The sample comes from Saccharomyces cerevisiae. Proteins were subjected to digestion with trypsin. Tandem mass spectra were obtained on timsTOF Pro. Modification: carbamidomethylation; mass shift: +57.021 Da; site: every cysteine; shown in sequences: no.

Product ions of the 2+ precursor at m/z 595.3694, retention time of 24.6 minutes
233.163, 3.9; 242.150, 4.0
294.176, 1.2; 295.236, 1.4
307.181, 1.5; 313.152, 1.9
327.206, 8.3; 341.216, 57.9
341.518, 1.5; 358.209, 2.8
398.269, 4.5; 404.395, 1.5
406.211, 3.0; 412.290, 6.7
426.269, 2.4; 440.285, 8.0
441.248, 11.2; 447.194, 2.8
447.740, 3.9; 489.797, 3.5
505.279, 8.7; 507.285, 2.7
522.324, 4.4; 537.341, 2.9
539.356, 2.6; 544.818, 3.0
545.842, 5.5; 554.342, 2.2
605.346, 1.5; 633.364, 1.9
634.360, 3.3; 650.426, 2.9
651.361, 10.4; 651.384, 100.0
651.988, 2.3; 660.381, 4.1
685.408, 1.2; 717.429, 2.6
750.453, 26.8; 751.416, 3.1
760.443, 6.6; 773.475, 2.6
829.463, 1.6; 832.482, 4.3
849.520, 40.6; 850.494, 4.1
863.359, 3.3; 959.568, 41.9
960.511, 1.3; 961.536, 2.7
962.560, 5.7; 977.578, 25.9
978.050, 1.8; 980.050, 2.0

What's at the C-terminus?
Lysine (K).

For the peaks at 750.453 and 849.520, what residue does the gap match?
It works out to 99.067, which fits valine (V) (residue mass 99.068).

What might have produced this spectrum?
VLQVVPIFFK
Conf.: near certain

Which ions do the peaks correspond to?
{"internal LQ": 242.150, "y2": 294.176, "b3": 341.216, "internal PIF": 358.209, "a4": 412.290, "b4": 440.285, "y3": 441.248, "internal PIFF": 505.279, "b5-17": 522.324, "b5": 539.356, "y5-17": 634.360, "y5": 651.384, "y6": 750.453, "y7": 849.520, "y8": 977.578}

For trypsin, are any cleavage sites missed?
None present.

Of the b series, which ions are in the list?
b3, b4 and b5.